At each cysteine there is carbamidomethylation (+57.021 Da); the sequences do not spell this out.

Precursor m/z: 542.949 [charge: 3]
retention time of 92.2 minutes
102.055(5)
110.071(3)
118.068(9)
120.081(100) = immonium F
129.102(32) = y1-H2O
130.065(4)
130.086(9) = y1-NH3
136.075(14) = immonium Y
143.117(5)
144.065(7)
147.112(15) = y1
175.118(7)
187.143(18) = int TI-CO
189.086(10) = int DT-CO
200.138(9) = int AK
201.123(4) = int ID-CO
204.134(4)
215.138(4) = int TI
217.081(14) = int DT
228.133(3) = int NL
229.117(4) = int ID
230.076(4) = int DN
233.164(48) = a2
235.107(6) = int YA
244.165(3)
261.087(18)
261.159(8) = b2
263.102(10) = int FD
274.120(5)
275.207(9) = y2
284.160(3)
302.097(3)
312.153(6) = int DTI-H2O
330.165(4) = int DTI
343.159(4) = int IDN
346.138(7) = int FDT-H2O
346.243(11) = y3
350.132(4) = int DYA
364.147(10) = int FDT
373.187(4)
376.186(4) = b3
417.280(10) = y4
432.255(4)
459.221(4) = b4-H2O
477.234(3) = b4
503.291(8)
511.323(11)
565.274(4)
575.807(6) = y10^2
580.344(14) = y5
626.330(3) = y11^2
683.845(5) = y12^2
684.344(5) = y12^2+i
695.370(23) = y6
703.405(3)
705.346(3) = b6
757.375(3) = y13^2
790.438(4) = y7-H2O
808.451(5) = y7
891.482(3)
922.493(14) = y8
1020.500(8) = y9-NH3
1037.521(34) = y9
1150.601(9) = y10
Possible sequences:
1. LFDTIDNLDYAAKK	0.99
Modified residues: none
Formula: C74H115N17O24
Calculated monoisotopic mass: 1625.8301 Da
Matched intensity: 82%
Cleavages seen: 13 of 13
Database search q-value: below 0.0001

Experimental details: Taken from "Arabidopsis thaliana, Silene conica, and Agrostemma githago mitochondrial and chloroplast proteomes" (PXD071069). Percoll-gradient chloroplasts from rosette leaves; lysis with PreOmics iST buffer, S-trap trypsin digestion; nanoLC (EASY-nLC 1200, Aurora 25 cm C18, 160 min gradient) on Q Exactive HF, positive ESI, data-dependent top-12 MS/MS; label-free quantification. The sample: organism: Arabidopsis thaliana; strain: Col-0; material: purified chloroplasts from rosette leaves; time: about 9 weeks after sowing; medium: potting mix, short day (10 h light); extract: PreOmics iST lysis, S-trap tryptic digest. Digest: trypsin. Instrument used: Q Exactive HF. Fragmentation used: HCD.